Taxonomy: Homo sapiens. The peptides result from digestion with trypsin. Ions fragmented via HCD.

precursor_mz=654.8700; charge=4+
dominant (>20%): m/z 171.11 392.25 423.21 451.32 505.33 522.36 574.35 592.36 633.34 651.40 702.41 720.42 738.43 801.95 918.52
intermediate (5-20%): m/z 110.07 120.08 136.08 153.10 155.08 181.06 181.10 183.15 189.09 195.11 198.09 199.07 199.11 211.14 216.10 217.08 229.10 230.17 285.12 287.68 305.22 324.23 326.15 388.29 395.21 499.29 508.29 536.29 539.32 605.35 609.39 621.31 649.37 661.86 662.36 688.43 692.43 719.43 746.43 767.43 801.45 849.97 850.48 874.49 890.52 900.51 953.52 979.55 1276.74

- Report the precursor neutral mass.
  2615.451 Da, i.e. (m/z − 1.00728) × 4.

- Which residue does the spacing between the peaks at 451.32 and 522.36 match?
  The distance between the peaks is 71.04, which fits the residue mass of alanine (A), 71.04.

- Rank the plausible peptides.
  [TMTpro]-SLSQPTPPPMPILSQSEAK[TMTpro]
Estimated probability: 99%
Lower-ranked matches: none in contention

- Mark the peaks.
  171.11 [int PT-CO]; 181.10 [int PT-H2O]; 183.15 [int PI-CO]; 189.09 [int SE-CO]; 195.11 [int PP]; 198.09 [int SQ-H2O]; 199.07 [int SE-H2O]; 199.11 [int PT]; 211.14 [int PI]; 216.10 [int SQ]; 217.08 [int SE]; 229.10 [int PM]; 305.22 [whole tag]; 324.23 [int PIL]; 326.15 [int PPM]; 392.25 [b1]; 423.21 [int PPPM]; 451.32 [y1]; 505.33 [b2]; 522.36 [y2]; 536.29 [int PPMPI]; 539.32 [int PILSQ]; 574.35 [b3-H2O]; 592.36 [b3]; 621.31 [int PTPPPM]; 633.34 [int PPPMPI]; 649.37 [int PPMPIL]; 651.40 [y3]; 692.43 [a4]; 702.41 [b4-H2O]; 720.42 [b4]; 738.43 [y4]; 801.45 [y12²⁺]; 801.95 [y12²⁺+i]; 849.97 [y13²⁺]; 890.52 [a6]; 918.52 [b6]; 953.52 [y6]; 1276.74 [y9]

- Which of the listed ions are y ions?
  y1, y2, y3, y4, y6, y9, y12 and y13.